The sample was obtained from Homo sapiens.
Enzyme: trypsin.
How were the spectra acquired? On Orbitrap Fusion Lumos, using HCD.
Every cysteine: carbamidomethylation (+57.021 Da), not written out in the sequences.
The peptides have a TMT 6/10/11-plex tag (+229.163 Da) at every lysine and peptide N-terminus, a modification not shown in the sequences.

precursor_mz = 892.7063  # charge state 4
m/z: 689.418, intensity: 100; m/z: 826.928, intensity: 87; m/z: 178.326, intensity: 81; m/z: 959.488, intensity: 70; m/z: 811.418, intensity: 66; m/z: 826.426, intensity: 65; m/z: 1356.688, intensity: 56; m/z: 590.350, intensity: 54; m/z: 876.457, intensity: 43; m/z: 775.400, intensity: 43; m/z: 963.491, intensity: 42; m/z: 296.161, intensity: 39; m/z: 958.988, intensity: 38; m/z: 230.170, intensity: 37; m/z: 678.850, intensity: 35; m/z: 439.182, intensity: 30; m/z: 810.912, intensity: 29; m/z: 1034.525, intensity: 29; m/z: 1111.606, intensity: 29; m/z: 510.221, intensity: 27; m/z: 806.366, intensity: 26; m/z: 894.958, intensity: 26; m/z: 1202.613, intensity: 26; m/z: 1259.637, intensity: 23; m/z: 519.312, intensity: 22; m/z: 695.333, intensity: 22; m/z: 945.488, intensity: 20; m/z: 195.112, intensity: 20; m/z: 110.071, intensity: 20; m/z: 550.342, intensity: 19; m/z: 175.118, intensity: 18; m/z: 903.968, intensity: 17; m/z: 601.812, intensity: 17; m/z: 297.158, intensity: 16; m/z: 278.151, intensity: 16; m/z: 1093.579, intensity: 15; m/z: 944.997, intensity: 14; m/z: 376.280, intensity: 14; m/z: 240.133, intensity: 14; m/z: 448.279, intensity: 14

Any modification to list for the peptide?
Negative.

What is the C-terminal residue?
Arginine (R).

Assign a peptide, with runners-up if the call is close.
AFAAVPTSHPPEDAPAQPPTPGPAASPEQLSFR (99%)

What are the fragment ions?
175.118: y1
876.457: y7
963.491: y8
1034.525: y9
1202.613: y11
601.812: y11++
1259.637: y12
1356.688: y13
678.850: y13++
826.426: y16++
448.279: b2
519.312: b3
590.350: b4
689.418: b5
1111.606: b9
775.400: b13++
810.912: b14++
894.958: b16++
958.988: b17++
945.488: y8-H2O
195.112: int(PP)
240.133: int(APA)
278.151: int(PPT-H2O)
296.161: int(PPT)
439.182: int(PPED)
510.221: int(PPEDA)
110.071: immonium H
230.170: tag ion
826.928: y16++ isotope
959.488: b17++ isotope

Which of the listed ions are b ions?
b2, b3, b4, b5, b9, b13, b14, b16 and b17.